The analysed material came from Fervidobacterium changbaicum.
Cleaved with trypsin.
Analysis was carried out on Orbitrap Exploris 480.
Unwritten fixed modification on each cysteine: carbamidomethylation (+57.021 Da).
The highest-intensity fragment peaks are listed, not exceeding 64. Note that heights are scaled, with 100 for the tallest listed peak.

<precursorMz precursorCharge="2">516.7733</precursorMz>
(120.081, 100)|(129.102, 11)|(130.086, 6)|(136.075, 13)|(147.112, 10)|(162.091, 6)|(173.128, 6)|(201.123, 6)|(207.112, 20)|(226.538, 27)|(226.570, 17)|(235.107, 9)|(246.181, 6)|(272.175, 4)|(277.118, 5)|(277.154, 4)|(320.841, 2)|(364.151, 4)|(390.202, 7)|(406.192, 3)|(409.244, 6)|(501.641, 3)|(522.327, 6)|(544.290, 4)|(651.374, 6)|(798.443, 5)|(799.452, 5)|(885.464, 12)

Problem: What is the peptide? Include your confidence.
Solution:
* FSFELYVK	near certain, 99%

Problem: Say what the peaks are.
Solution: 147.112 -> y1, 246.181 -> y2, 409.244 -> y3, 522.327 -> y4, 651.374 -> y5, 798.443 -> y6, 885.464 -> y7, 235.107 -> b2, 129.102 -> y1-H2O, 130.086 -> y1-NH3, 207.112 -> a2, 277.118 -> int FE, 277.154 -> int LY, 364.151 -> int SFE, 390.202 -> int FEL, 120.081 -> F immonium, 136.075 -> Y immonium, 799.452 -> y6 iso1

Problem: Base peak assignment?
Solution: m/z 120.081 is identified as F immonium, representing the immonium ion of phenylalanine.

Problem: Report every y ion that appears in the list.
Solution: y1, y2, y3, y4, y5, y6 and y7.